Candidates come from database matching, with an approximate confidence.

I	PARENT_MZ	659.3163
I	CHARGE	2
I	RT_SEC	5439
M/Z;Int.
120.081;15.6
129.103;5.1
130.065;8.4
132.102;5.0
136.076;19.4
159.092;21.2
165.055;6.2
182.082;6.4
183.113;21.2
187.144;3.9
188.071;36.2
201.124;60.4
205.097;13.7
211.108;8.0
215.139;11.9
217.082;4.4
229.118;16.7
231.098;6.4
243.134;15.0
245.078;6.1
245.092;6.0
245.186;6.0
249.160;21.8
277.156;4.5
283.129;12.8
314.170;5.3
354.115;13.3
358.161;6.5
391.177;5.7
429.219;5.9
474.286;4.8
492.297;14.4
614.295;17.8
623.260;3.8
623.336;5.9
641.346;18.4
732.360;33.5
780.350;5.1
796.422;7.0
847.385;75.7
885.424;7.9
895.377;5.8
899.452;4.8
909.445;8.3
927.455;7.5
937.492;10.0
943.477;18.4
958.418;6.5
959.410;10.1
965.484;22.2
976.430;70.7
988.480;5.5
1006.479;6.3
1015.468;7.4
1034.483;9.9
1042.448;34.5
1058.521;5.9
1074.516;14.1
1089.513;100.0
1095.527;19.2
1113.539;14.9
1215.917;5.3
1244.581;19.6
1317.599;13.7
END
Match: EVLEDGRQWW (prob. 99%)
Modified residues: none | Elemental formula: C60H84N16O18 | Calculated monoisotopic mass: 1316.6149 Da | Protein match: Epidermal growth factor receptor kinase substrate 8-like protein 2 (EPS8L2, Q9H6S3) | Residues: 520-529 | Measured neutral mass: 1316.618 Da | Order not shown by the fragments: E1-V2, G6-Q8
Fragment matches: 1089.51 y8 | 847.39 y6 | 976.43 y7 | 201.12 a2 | 732.36 y5 | 159.09 W immonium | 1095.53 b9-H2O | 229.12 b2 | 243.13 int(LE) | 1113.54 b9 | 205.10 y1 | 215.14 int(LE-CO) | 959.41 y7-NH3 | 909.45 b8-H2O | 211.11 b2-H2O | 927.46 b8 | 358.16 int(LED) | 958.42 y7-H2O | 245.08 int(ED) | 391.18 y2 | 217.08 int(ED-CO)

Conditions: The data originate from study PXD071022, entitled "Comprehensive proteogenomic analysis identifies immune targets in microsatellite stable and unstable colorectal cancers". The sample analysed here came from Homo sapiens. The sample: material: primary tumor tissue (large intestine); clinical group: colorectal adenocarcinoma; extract: HLA class I peptides (W6/32 immunoprecipitation). Enzyme field: none; sample not digested. Instrument | Orbitrap Ascend.